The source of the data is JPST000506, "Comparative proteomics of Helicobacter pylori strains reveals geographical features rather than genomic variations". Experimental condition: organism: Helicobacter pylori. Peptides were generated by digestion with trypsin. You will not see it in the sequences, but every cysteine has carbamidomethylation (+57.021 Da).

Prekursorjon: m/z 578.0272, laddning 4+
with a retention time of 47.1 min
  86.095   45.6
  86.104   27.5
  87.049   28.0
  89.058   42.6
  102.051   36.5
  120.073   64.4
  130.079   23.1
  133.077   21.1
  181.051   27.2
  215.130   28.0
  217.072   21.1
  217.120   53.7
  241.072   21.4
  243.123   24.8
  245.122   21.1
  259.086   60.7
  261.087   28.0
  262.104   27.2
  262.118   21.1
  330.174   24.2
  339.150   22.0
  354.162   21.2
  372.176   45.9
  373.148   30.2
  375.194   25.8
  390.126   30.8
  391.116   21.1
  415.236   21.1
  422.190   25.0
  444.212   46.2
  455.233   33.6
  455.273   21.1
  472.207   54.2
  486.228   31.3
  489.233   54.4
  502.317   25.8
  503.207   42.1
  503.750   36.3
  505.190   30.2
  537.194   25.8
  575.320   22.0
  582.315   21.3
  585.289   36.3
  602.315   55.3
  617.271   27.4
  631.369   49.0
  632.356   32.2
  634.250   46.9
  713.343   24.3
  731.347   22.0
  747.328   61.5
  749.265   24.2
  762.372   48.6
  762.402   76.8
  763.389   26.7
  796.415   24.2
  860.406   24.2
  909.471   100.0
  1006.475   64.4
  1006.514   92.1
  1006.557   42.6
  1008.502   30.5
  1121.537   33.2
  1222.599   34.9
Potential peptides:
1) AGVFNIEELNTDPFMEELIK 0.90
Modified residues: none | Theoretical neutral mass: 2308.1297 Da | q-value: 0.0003 | Measured neutral mass: 2308.080 Da
Fragment annotation: [(86.10, "immonium L/I"), (354.16, "int IEE-H2O"), (372.18, "int IEE"), (375.19, "b4"), (390.13, "int MEE"), (455.23, "y7++"), (472.21, "b5-NH3"), (489.23, "b5"), (502.32, "y4"), (537.19, "int FMEE"), (585.29, "b6-NH3"), (602.32, "b6"), (631.37, "y5"), (634.25, "int PFMEE"), (713.34, "b7-H2O"), (747.33, "int PFMEEL"), (762.40, "y6"), (860.41, "b8"), (909.47, "y7"), (1006.51, "y8"), (1121.54, "y9"), (1222.60, "y10")]